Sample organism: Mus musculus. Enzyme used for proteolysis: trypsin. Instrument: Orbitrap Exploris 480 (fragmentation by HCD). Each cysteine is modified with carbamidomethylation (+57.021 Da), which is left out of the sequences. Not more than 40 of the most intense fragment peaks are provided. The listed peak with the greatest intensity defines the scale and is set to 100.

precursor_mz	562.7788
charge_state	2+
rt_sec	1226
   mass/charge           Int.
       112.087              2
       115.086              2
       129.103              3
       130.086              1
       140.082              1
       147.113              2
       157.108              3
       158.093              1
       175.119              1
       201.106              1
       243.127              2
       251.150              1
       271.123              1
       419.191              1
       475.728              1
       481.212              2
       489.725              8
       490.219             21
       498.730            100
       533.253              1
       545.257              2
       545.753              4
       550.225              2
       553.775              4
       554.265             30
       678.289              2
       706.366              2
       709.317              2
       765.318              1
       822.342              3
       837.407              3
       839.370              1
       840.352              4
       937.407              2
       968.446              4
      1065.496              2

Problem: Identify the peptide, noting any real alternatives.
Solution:
1) RMMMQSGRK - confident

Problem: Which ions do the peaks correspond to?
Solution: 147.113 (y1); 706.366 (y6); 837.407 (y7); 968.446 (y8); 419.191 (b3); 550.225 (b4); 678.289 (b5); 765.318 (b6); 822.342 (b7); 489.725 (b8++); 129.103 (y1-H2O); 130.086 (y1-NH3); 271.123 (b2-NH3); 481.212 (b8-NH3++); 553.775 (parent-H2O++); 554.265 (parent-NH3++); 112.087 (imm R-NH3)

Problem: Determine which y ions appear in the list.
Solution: y1, y6, y7 and y8.

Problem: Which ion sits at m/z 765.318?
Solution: The peak at m/z 765.318 is b6: the first 6 residues (RMMMQS), charge 1+.